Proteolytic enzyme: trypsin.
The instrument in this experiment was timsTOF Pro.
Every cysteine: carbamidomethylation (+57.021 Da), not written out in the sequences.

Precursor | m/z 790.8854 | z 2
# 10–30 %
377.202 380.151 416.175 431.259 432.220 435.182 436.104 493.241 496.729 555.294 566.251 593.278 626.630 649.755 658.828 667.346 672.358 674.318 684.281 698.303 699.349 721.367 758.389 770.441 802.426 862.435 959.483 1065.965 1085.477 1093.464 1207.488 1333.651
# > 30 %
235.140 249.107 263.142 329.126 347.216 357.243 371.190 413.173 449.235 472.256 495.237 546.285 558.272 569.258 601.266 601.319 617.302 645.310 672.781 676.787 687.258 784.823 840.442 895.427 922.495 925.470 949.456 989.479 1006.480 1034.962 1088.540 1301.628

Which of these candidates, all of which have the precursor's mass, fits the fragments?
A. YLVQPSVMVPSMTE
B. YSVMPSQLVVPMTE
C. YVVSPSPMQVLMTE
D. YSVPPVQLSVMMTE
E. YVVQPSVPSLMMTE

C, namely YVVSPSPMQVLMTE.

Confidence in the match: 0.99
Annotation:
m/z 235.140: a2
m/z 249.107: y2
m/z 263.142: b2
m/z 371.190: internal VSPS
m/z 380.151: y3
m/z 449.235: b4
m/z 472.256: internal MQVL
m/z 493.241: y4
m/z 546.285: b5
m/z 989.479: b9
m/z 1088.540: b10
m/z 1301.628: y12-NH3